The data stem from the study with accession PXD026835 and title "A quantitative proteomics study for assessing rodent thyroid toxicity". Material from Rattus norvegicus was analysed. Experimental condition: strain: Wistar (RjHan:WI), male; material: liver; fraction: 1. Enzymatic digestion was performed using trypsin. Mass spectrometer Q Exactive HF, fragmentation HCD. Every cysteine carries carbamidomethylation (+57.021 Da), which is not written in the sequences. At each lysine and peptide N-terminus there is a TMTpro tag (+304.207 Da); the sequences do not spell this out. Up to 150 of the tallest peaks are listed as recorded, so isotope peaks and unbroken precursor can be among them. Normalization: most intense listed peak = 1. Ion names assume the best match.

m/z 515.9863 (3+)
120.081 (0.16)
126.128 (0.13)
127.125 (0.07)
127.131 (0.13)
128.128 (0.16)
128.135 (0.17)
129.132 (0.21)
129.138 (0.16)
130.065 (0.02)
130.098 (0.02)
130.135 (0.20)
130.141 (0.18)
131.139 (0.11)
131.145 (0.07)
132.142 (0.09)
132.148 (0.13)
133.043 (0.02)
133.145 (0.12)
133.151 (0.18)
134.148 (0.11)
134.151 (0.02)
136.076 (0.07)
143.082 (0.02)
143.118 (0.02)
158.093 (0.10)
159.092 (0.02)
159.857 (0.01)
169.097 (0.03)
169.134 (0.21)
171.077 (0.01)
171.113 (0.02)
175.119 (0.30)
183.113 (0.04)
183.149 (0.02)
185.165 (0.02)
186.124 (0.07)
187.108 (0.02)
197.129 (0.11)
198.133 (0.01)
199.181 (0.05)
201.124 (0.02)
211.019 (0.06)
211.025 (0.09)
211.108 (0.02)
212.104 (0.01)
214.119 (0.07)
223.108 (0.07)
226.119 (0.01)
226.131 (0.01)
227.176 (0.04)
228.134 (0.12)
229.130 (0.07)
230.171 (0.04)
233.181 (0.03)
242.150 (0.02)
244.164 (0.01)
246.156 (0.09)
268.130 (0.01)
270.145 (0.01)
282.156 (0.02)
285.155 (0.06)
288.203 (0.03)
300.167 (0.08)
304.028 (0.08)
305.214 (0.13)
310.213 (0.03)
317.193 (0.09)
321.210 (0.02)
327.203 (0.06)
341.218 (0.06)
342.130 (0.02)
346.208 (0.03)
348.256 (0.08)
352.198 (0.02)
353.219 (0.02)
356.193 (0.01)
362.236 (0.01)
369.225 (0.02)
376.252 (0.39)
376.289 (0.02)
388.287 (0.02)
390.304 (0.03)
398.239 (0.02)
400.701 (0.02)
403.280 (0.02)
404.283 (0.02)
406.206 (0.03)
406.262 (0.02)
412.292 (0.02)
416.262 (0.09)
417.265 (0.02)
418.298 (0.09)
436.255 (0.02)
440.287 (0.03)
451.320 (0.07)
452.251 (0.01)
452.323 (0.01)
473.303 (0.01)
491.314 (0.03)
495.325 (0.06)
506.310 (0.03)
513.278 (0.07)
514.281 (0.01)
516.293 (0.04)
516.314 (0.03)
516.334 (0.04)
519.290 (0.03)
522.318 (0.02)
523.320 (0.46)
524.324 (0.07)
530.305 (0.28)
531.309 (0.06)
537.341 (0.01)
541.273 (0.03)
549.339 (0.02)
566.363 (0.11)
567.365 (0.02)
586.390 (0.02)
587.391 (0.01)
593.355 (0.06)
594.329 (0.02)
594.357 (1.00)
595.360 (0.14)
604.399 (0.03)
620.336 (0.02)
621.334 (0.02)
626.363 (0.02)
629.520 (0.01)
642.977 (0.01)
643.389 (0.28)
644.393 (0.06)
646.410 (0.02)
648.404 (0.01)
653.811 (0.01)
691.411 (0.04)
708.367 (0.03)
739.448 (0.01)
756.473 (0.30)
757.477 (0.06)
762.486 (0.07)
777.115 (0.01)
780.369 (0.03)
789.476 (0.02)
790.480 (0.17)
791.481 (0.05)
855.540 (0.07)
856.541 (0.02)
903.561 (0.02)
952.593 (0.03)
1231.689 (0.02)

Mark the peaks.
120.08 imm F; 126.13 tag reporter; 127.13 tag reporter; 127.13 tag reporter; 128.13 tag reporter; 128.14 tag reporter; 129.13 tag reporter; 129.14 tag reporter; 130.14 tag reporter; 130.14 tag reporter; 131.14 tag reporter; 131.15 tag reporter; 132.14 tag reporter; 132.15 tag reporter; 133.15 tag reporter; 133.15 tag reporter; 134.15 tag reporter; 134.15 tag reporter; 143.08 AA internal; 143.12 VA-CO internal; 158.09 y1-NH3; 169.10 AP internal; 169.13 PV-CO internal; 171.11 VA internal; 175.12 y1; 186.12 NV-CO internal; 197.13 PV internal; 198.13 PV internal isotope; 199.18 LL-CO internal; 214.12 NV internal; 227.18 LL internal; 228.13 LN internal; 229.13 y2-NH3; 242.15 VAA internal; 246.16 y2; 285.16 NVA internal; 300.17 y3-NH3; 305.21 whole tag; 310.21 PVL internal; 317.19 y3; 327.20 LNV internal; 341.22 LLN internal; 348.26 a1; 356.19 NVAA internal; 376.25 b1; 398.24 LNVA internal; 416.26 y4; 417.27 y4 isotope; 440.29 VLLN internal; 495.33 a2; 513.28 y5-NH3; 514.28 y5-NH3 isotope; 523.32 b2; 524.32 b2 isotope; 530.31 y5; 531.31 y5 isotope; 537.34 PVLLN internal; 566.36 a3; 567.37 a3 isotope; 594.36 b3; 595.36 b3 isotope; 626.36 y6-NH3; 643.39 y6; 644.39 y6 isotope; 691.41 b4; 739.45 y7-NH3; 756.47 y7; 757.48 y7 isotope; 762.49 a5; 790.48 b5; 791.48 b5 isotope; 855.54 y8; 856.54 y8 isotope; 903.56 b6; 952.59 y9

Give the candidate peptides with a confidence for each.
1) AFAPVLLNVAAR (confidence 0.99)

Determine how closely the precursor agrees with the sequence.
Against the calculated m/z of 515.9861, the error is +0.5 ppm.

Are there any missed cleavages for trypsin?
Count: 0.